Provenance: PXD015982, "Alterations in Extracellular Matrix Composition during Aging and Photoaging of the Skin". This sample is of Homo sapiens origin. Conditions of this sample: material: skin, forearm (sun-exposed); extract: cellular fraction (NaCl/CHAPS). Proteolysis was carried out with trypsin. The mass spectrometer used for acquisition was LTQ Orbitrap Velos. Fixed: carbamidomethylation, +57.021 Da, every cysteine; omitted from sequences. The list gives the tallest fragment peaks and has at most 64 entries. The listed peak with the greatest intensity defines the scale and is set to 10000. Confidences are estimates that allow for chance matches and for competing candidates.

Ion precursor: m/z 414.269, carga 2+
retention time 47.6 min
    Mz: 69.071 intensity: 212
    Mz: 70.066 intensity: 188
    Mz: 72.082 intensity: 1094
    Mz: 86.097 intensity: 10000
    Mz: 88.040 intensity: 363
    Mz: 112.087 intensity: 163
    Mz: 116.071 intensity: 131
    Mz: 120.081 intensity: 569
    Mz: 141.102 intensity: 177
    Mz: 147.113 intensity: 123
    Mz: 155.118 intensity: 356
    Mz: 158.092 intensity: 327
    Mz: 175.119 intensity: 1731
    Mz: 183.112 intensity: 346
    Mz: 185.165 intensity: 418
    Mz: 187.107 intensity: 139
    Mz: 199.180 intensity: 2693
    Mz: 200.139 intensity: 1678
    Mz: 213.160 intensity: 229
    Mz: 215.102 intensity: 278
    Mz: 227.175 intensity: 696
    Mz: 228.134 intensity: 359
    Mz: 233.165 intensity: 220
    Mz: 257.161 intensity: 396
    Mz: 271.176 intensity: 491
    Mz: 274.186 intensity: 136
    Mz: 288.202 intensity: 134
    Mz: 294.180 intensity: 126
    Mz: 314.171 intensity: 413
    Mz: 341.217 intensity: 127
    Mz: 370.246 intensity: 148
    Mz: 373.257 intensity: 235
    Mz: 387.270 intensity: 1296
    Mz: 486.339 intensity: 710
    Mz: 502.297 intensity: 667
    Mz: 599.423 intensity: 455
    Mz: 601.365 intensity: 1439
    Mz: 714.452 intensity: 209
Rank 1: LIVDVIR
Estimated probability: 0.90
Backbone bonds with an ion: 6 of 6; Precursor neutral mass: 826.523 Da; Order not shown by the fragments: none
Labelled peaks:
y1 175.119
y2 288.202
y3 387.270
y4 502.297
y5 601.365
y6 714.452
b2 227.175
y1-NH3 158.092
y2-NH3 271.176
y3-NH3 370.246
a2 199.180
internal-IV-CO 185.165
internal-VD-CO 187.107
internal-IV 213.160
internal-VD 215.102
internal-VDV 314.171
V immonium 72.082
L/I immonium 86.097
D immonium 88.040
R-NH3 immonium 112.087